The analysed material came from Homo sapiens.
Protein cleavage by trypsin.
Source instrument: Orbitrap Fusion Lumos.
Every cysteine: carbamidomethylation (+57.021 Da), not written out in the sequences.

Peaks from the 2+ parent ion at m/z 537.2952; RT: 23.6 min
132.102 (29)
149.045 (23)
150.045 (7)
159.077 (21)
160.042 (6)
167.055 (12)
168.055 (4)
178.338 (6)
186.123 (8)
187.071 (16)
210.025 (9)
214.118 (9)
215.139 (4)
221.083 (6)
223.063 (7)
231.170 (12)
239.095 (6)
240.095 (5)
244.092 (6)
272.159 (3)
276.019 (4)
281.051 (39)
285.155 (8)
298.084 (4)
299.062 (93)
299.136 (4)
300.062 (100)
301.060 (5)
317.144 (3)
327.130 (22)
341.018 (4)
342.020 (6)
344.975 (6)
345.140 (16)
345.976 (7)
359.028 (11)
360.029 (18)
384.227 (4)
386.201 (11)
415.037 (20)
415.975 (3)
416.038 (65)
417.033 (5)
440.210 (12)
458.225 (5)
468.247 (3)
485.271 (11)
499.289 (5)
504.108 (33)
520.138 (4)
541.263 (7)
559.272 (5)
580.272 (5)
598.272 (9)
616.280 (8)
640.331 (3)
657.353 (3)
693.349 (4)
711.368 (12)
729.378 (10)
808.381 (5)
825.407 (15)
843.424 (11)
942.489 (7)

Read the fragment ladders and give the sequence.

Precursor m/z = 537.2952, charge = 2+, neutral mass = 1072.576 Da.

b ions in order from the N-terminus, measured from a proton (1.007):
b? 187.071: +186.064 = a gap that fits W, or A + D, or E + G (order open)
b? 244.092: +57.021 = G
b? 345.140: +101.048 = T
b? 458.225: +113.085 = L/I
b? 559.272: +101.047 = T
b? 729.378: +170.106 = a gap that fits A + V, or G + L/I (order open)
b? 843.424: +114.046 = N
b? 942.489: +99.065 = V
From the final b ion to the full peptide (MH+, water subtracted): 113.08 = L/I

These steps get as far as <gap 186.064>GTLT<gap 170.106>NVL, leaving the gaps open. Mass does not tell L from I, so L stands for either.

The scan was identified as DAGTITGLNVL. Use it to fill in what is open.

- DA: calculated 186.064, observed 186.064
- GL: calculated 170.106, observed 170.106
Total: 1072.576 Da calculated, 1072.576 Da from the precursor.

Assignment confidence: 99%
Matched peaks: y1 at 132.102, b4-H2O at 327.130, a2 at 159.077, b4 at 345.140, b2 at 187.071, b9-H2O at 825.407, y2 at 231.170, b8-H2O at 711.368, b5-H2O at 440.210, b9 at 843.424, internal TGLN at 386.201, b8 at 729.378, internal GLN at 285.155, b10 at 942.489, b6-H2O at 541.263, b3 at 244.092, b6 at 559.272, b5 at 458.225, internal GLNV at 384.227, a4 at 317.144, internal GTI at 272.159